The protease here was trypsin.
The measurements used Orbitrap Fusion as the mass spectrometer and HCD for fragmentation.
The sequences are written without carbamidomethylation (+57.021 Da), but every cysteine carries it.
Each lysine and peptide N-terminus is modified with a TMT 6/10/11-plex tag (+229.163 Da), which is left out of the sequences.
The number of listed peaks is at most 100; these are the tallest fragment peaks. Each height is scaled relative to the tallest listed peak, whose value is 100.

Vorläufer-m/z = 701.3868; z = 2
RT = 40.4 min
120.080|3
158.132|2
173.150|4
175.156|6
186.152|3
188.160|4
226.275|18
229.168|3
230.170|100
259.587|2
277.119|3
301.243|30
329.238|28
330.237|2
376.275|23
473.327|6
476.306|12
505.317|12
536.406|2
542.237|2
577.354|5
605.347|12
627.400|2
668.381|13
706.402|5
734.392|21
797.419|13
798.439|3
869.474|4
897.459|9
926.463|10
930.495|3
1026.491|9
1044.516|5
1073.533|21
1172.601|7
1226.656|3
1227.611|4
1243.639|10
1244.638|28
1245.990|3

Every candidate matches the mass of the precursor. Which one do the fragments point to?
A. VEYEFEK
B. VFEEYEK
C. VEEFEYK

Which one? B, VFEEYEK.

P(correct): 99%
Interpreted peaks: 230.170 whole tag | 301.243 a1 | 329.238 b1 | 376.275 y1 | 1073.533 y6 | 734.392 b4 | 668.381 y3 | 797.419 y4 | 605.347 b3 | 505.317 y2 | 476.306 b2 | 926.463 y5 | 897.459 b5 | 1026.491 b6 | 577.354 a3 | 120.080 imm(F) | 277.119 int FE